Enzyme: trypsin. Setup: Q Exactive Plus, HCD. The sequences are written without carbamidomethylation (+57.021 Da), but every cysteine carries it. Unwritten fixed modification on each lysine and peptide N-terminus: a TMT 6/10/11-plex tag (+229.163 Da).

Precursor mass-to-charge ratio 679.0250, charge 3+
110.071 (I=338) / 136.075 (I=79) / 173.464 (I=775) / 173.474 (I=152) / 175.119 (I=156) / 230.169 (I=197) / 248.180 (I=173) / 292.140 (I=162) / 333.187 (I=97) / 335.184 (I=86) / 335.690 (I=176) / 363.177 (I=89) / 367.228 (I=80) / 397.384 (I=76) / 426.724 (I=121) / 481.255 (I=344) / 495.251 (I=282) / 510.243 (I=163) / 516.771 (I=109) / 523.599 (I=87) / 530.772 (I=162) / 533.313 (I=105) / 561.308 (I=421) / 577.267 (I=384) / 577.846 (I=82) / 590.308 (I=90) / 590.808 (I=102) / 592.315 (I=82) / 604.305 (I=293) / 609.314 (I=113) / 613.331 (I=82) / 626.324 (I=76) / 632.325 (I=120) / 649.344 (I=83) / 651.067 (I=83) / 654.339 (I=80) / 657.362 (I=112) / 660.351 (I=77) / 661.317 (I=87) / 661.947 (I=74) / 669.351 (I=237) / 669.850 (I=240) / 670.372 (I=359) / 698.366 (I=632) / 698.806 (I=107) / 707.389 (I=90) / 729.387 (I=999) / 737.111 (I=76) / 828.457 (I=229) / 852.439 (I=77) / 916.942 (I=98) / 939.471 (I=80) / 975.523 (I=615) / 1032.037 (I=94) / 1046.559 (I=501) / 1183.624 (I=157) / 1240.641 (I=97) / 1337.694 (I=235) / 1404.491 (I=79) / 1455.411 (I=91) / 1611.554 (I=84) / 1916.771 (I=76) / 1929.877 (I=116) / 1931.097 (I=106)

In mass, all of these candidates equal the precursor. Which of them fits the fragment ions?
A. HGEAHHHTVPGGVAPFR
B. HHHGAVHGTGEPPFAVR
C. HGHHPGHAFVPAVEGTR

Candidate C: HGHHPGHAFVPAVEGTR. Matches (b and y ions) = 2 for A, 5 for B and 19 for C.

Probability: 95%
Interpreted peaks: 110.071: Imm-H, 175.119: y1, 230.169: whole tag, 292.140: internal HPG, 333.187: y3, 363.177: internal PGHA, 367.228: b1, 426.724: b6 2+, 495.251: b7 2+, 510.243: internal PGHAF, 530.772: b8 2+, 533.313: a3, 561.308: b3, 592.315: y11 2+, 604.305: b9 2+, 609.314: internal PGHAFV, 660.351: y13-H2O 2+, 669.351: y13 2+, 669.850: y13 2+ isotope, 670.372: a4, 698.366: b4, 729.387: y7, 828.457: y8, 852.439: b6, 975.523: y9, 1046.559: y10, 1183.624: y11, 1240.641: y12, 1337.694: y13